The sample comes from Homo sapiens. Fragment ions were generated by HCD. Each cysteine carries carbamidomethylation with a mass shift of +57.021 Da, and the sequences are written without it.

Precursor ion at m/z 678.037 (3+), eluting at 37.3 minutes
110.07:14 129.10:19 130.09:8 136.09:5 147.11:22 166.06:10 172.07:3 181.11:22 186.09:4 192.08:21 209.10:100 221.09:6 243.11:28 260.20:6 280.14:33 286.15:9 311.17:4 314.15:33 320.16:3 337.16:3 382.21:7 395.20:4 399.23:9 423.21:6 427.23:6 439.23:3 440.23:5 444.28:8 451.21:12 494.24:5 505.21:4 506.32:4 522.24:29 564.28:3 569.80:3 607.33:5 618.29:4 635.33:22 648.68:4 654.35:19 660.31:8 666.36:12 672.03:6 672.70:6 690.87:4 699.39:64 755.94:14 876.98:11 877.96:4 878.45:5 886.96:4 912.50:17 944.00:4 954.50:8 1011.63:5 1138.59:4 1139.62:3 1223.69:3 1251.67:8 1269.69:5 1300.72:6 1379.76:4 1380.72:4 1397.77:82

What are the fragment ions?
147.11: y1 +K, 260.20: y2 +L, 444.28: y4 +PS, 1011.63: y9, 506.32: y9(2+), 1300.72: y12 +SSD, 1397.77: y13 +P, 699.39: y13(2+), 755.94: y14(2+) +I, 876.98: y17(2+) +GNA, 912.50: y18(2+) +A, 654.35: y19(3+) +H, 209.10: b2 +AH, 280.14: b3 +A, 337.16: b4 +G, 451.21: b5 +N, 522.24: b6 +A, 635.33: b7 +I, 886.96: b18(2+), 129.10: y1-H2O, 130.09: y1-NH3, 1379.76: y13-H2O, 690.87: y13-NH3(2+), 505.21: b6-NH3, 618.29: b7-NH3, 878.45: b18-NH3(2+), 181.11: a2, 423.21: a5, 494.24: a6, 607.33: a7, 672.03: precursor-H2O(3+), 172.07: internal GN, 186.09: internal NA, 243.11: internal AGN, 314.15: internal AGNA, 110.07: H immonium

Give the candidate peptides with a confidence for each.
AHAGNAIPSSDQIRVAPSLK (confident, 99%)